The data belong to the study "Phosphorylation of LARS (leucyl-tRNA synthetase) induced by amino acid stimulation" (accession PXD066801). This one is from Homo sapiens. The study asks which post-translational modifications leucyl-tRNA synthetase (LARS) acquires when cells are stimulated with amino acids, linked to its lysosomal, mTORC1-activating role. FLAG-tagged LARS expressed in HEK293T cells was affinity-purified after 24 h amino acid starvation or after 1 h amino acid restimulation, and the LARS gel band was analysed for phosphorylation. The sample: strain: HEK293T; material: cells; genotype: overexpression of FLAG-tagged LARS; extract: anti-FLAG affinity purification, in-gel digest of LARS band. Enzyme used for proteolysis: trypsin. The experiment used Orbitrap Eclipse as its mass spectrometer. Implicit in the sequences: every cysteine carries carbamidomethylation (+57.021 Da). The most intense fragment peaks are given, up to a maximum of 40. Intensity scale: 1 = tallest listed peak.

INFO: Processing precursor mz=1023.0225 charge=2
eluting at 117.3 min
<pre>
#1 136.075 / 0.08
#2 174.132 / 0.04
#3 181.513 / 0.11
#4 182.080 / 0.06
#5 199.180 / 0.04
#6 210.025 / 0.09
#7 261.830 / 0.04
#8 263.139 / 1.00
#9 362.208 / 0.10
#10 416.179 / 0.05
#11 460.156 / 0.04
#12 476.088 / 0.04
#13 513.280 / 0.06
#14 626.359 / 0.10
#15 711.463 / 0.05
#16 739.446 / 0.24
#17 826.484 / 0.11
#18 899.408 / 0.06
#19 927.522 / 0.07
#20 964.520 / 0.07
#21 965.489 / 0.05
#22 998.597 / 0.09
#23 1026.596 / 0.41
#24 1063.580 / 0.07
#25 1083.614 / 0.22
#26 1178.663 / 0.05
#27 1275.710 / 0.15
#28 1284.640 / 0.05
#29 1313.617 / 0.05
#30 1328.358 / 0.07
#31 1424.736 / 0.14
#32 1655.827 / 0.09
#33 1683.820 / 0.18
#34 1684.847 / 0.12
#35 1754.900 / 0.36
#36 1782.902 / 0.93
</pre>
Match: GRAEVLISTVGPEDCVVPF
Chance of being right: 99%
Modified residues: only the fixed ones
Elemental formula: C90H145N23O29S
Monoisotopic mass: 2044.0299 Da
Matched intensity: 73%
Bond coverage: 10 of 18
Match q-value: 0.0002
Order not fixed by the main ion series: G1-V5, P12-D14, C15-V16, P18-F19
Assigned peaks: {"y2": 263.139, "y3": 362.208, "b5": 513.280, "b6": 626.359, "b7": 739.446, "b8": 826.484, "b9": 927.522, "a10": 998.597, "b10": 1026.596, "b11": 1083.614, "b14": 1424.736, "b16": 1683.820, "a17": 1754.900, "b17": 1782.902}